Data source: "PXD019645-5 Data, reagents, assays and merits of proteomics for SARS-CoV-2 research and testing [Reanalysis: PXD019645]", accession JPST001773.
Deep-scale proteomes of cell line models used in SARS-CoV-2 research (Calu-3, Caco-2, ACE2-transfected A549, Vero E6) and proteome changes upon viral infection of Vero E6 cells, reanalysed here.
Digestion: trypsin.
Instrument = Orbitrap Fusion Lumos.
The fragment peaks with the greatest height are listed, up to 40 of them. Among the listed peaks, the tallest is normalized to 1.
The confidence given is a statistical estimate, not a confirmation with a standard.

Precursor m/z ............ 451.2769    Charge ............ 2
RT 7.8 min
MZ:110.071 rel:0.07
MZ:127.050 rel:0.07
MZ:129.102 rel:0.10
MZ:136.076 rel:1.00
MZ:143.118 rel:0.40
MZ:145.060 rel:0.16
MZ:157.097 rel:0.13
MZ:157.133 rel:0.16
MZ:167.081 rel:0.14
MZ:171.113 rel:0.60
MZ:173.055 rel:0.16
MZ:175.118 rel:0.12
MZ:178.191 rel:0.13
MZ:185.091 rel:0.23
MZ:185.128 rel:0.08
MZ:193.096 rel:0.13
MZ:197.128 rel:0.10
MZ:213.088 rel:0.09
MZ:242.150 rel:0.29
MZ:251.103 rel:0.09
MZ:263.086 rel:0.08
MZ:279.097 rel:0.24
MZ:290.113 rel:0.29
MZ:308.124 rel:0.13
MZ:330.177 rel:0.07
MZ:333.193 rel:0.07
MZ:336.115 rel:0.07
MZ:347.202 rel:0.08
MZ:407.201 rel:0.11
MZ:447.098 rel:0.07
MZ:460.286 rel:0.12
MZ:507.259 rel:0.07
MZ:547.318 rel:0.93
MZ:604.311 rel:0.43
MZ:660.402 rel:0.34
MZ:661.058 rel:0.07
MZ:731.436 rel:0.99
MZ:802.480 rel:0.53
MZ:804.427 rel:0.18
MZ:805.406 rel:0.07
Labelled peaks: y1 175.118; y3 347.202; y4 460.286; y5 547.318; y6 660.402; y7 731.436; y8 802.480; b2 171.113; b3 242.150; y3-17 330.177; a2 143.118; internal-AI-28 157.133; internal-AI 185.128
Plausible peptides: {"VAAISLATR": "99%"}
Modifications: none; Chemical formula: C39H72N12O12; Error: -0.0 ppm; Matched intensity: 51%; Residues the ladder does not order: A7-T8